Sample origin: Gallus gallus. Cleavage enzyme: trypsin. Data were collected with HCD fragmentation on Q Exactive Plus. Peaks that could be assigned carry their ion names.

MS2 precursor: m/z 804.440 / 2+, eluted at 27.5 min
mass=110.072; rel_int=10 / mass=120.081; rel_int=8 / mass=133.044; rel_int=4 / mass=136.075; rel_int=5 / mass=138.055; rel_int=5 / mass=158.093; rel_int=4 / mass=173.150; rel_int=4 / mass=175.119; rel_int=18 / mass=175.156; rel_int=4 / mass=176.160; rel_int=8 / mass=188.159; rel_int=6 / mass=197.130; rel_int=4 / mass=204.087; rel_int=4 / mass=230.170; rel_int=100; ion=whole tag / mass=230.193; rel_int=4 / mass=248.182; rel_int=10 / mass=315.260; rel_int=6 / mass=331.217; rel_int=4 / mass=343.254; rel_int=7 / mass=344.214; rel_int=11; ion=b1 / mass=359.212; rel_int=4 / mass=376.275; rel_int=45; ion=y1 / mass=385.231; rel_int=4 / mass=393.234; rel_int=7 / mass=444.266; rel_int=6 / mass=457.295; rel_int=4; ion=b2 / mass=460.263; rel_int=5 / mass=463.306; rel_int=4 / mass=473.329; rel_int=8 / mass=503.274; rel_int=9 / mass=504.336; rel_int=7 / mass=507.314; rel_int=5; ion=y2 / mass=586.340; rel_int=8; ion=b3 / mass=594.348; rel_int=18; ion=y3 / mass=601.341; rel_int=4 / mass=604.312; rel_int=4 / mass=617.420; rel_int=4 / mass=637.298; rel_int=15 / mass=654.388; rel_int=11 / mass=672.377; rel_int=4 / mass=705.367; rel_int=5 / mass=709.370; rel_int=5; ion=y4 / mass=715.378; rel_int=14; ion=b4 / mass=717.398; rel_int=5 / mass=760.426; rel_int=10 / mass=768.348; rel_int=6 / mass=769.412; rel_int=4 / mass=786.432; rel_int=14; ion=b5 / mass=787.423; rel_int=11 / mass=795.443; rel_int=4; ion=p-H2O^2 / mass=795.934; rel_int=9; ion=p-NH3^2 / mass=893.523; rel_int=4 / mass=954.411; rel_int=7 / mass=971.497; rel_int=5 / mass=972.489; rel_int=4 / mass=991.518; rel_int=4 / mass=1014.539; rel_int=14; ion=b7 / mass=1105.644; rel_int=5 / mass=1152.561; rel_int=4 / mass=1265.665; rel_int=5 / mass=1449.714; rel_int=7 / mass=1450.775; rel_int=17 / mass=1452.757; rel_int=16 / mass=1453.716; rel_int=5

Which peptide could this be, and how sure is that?
[TMT6plex]-NLEEAIN[Deamidated]SMK[TMT6plex]
Conf.: firm, 99%

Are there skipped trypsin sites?
No.

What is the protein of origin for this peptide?
Collagen alpha-2(VI) chain (COL6A2, P15988), residues 959 to 968.

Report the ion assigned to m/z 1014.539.
It is b7 at m/z 1014.539: the first 7 residues (NLEEAIN), charge 1+.